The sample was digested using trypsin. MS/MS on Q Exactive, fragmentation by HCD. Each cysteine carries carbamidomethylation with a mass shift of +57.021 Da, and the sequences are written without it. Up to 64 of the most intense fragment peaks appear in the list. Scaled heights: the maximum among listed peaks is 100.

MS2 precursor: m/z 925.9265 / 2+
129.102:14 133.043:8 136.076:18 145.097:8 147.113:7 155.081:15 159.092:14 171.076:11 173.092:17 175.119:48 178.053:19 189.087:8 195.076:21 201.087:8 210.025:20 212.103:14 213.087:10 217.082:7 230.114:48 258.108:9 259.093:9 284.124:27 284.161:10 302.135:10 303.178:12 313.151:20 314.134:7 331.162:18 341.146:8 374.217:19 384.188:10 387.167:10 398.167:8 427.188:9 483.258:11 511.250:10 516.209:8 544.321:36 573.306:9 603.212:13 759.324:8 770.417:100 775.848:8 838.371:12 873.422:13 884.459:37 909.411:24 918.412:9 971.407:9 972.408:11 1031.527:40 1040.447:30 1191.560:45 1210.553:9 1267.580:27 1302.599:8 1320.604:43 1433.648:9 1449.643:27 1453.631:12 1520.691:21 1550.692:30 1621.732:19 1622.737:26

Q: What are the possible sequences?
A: TQTAEECFNPEGLAQR (very strong)

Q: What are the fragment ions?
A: {"immonium C(cam)": 133.04, "int TA-CO": 145.10, "int TA-H2O": 155.08, "int TA": 173.09, "y1": 175.12, "int AE": 201.09, "b2-H2O": 212.10, "b2-NH3": 213.09, "b2": 230.11, "int EE": 259.09, "int PEG": 284.12, "int TAE": 302.14, "y2": 303.18, "b3-H2O": 313.15, "b3-NH3": 314.13, "b3": 331.16, "int NPE": 341.15, "y3": 374.22, "b4-H2O": 384.19, "int NPEG": 398.17, "y5": 544.32, "y7": 770.42, "y8": 884.46, "y9": 1031.53, "y10": 1191.56, "y11-H2O": 1302.60, "y11": 1320.60, "y12": 1449.64, "y13": 1520.69, "y14": 1621.73, "y14 M+1": 1622.74}

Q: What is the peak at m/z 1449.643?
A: m/z 1449.643 is assigned as y12, that is, the last 12 residues (EECFNPEGLAQR), charge 1+.

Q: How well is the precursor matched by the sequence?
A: Expected m/z 925.9205; deviation +6.5 ppm.

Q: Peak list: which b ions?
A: b2 and b3.